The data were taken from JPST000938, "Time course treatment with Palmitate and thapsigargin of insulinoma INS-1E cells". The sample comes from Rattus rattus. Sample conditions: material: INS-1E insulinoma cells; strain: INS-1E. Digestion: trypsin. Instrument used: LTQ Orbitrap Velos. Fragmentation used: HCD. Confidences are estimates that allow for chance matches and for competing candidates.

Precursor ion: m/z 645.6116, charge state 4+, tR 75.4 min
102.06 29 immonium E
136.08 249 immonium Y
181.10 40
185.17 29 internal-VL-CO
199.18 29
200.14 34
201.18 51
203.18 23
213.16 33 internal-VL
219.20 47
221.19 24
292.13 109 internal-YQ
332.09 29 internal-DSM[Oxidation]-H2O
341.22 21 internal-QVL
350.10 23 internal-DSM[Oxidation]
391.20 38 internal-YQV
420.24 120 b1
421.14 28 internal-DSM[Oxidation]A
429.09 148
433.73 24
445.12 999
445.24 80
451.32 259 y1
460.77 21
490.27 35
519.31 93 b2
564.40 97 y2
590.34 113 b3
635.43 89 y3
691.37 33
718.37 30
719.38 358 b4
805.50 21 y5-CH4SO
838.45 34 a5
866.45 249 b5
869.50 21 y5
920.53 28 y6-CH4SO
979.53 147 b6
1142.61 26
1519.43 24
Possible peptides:
1. [iTRAQ8plex]-DVAEFLYQVLIDSM[Oxidation]ALK[iTRAQ8plex] | 99%
Elemental formula: C104[13C]14H191N25[15N]2O34S
Precursor mass error: -0.2 ppm
Backbone bonds with an ion: 10 of 16